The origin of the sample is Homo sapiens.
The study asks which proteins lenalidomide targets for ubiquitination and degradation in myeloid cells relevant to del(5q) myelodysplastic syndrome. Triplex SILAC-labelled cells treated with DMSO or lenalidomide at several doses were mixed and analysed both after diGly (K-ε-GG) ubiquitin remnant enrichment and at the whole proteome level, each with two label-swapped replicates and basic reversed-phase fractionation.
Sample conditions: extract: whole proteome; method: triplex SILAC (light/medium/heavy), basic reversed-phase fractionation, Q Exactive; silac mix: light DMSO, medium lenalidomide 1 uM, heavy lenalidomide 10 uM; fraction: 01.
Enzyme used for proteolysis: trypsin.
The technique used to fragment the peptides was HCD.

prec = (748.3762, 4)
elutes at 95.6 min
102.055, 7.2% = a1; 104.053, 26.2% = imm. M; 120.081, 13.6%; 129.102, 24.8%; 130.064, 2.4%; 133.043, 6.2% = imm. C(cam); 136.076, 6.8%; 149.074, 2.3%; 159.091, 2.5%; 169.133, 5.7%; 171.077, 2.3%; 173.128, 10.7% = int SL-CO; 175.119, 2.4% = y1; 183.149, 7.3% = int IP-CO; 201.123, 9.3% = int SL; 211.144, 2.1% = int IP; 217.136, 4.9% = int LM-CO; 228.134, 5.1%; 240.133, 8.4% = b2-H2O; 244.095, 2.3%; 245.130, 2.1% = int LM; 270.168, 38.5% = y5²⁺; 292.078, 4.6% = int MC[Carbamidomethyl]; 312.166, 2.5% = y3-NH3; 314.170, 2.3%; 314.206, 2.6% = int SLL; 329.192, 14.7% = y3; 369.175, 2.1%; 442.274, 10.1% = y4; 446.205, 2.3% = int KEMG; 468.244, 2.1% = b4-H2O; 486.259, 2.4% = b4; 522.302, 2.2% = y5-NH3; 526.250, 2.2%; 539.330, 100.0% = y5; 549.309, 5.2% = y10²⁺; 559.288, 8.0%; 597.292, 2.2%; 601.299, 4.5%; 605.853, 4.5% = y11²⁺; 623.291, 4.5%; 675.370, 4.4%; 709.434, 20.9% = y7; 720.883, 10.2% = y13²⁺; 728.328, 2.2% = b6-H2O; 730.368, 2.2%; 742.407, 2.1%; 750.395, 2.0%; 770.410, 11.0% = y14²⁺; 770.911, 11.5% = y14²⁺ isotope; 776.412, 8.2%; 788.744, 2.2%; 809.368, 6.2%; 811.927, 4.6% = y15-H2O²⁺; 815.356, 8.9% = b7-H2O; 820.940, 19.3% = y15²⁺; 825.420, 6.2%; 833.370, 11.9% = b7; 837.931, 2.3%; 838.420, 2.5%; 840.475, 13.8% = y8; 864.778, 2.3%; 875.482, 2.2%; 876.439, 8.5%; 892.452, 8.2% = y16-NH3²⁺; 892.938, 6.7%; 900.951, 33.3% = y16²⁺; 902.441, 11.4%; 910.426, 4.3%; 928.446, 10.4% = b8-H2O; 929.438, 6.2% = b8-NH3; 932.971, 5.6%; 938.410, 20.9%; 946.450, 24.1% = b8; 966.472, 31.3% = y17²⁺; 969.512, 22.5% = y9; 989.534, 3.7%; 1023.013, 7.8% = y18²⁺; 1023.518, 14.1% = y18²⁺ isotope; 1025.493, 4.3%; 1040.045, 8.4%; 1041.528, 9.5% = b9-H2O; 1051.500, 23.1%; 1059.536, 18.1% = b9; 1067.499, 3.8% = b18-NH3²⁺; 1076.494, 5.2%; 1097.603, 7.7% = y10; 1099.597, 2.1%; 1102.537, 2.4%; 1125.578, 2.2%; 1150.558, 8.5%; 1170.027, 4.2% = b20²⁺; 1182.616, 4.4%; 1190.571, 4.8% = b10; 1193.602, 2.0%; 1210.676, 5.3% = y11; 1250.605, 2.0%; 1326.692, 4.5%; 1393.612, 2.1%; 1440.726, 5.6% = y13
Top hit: EKIDMESLLMC[Carbamidomethyl]TVDDLKEMGIPLGPR
Posterior probability: 99%
Modified residues: carbamidomethylation on C11
Precursor error: +4.1 ppm
Explained intensity: 69%
Cleavages seen: 18 of 25